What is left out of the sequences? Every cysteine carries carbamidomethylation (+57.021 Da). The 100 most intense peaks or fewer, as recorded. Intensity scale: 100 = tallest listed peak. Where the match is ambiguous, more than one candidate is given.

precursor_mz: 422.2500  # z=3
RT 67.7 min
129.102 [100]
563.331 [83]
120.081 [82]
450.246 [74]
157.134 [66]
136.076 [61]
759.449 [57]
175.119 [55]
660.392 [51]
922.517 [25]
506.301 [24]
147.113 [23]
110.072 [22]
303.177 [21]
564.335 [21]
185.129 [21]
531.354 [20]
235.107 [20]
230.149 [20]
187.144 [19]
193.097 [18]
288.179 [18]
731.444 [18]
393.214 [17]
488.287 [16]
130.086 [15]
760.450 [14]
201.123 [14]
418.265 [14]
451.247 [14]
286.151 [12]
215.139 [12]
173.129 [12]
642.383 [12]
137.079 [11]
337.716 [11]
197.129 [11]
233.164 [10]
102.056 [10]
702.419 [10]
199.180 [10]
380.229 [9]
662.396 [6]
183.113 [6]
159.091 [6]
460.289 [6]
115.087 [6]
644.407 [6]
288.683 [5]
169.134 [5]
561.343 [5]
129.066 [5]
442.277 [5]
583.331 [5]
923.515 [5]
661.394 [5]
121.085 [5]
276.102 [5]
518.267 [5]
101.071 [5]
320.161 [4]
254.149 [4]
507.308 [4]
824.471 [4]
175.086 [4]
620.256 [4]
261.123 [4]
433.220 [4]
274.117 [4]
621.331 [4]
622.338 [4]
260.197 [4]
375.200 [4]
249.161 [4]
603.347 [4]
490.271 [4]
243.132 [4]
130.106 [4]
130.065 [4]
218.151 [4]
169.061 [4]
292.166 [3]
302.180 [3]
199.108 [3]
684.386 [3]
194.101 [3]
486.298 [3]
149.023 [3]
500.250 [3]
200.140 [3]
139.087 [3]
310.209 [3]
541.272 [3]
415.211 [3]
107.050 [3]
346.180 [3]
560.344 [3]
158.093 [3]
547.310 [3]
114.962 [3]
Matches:
- ITKYPVLFQR (very strong, 99%)
Mods: none | Formula: C61H97N15O14 | Mass error: -4.6 ppm | Share of listed intensity explained: 52% | Bonds covered: 8 of 9 | Neutral mass: 1263.728 Da
Ions assigned: 101.07 (imm Q), 120.08 (imm F), 121.09 (imm F iso1), 136.08 (imm Y), 137.08 (imm Y iso1), 158.09 (y1-NH3), 175.12 (y1), 187.14 (a2), 197.13 (b2-H2O), 215.14 (b2), 230.15 (int. TK), 261.12 (int. YP), 286.15 (y2-NH3), 292.17 (int. KY), 302.18 (b5++), 303.18 (y2), 375.20 (int. TKY-H2O), 380.23 (y6++), 393.21 (int. TKY), 433.22 (y3-NH3), 450.25 (y3), 451.25 (y3 iso1), 488.29 (b4-H2O), 506.30 (b4), 507.31 (b4 iso1), 563.33 (y4), 564.34 (y4 iso1), 603.35 (b5), 662.40 (y5), 702.42 (b6), 759.45 (y6), 760.45 (y6 iso1), 922.52 (y7), 923.52 (y7 iso1)

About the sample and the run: Source species: Homo sapiens. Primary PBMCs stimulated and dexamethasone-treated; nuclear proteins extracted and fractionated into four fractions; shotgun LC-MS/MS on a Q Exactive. Sample details: material: peripheral blood mononuclear cells; treatment: inflammatory stimulation plus dexamethasone; extract: nuclear proteins; method: Q Exactive LC-MS/MS. Peptides were generated by digestion with trypsin. Fragmentation used: HCD.